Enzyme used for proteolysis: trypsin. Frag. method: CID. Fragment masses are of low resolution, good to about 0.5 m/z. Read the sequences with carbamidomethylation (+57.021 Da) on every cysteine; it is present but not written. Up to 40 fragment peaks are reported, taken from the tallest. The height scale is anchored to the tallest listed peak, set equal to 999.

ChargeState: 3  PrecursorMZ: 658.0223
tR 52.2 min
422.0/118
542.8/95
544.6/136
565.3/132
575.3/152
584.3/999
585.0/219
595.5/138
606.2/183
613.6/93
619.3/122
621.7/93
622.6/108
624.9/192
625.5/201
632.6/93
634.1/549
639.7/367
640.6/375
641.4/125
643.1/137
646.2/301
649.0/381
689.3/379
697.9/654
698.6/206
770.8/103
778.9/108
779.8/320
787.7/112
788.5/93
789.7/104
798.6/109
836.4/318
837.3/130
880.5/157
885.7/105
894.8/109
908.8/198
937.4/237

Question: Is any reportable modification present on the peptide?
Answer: Yes: a heavy SILAC label on R13, a heavy SILAC label on R16 and a heavy SILAC label on R17.

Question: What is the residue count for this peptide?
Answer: Number of residues: 17.

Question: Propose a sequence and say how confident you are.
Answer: VGGSNYQVPVEVR(+10)PER(+10)R(+10) (0.99)

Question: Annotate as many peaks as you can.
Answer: 422.0: y6^2+, 584.3: y9^2+, 634.1: y10^2+, 697.9: y11^2+, 779.8: y12^2+, 836.4: y13^2+, 894.8: b16^2+, 908.8: y15^2+, 937.4: y16^2+

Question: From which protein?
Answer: Small ribosomal subunit protein uS7 (rpsG, A6QEJ8), residues 80 to 96.

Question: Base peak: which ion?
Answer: What appears at m/z 584.3 is y9^2+, namely the last 9 residues (PVEVRPERR), charge 2+.

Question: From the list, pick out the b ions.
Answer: b16.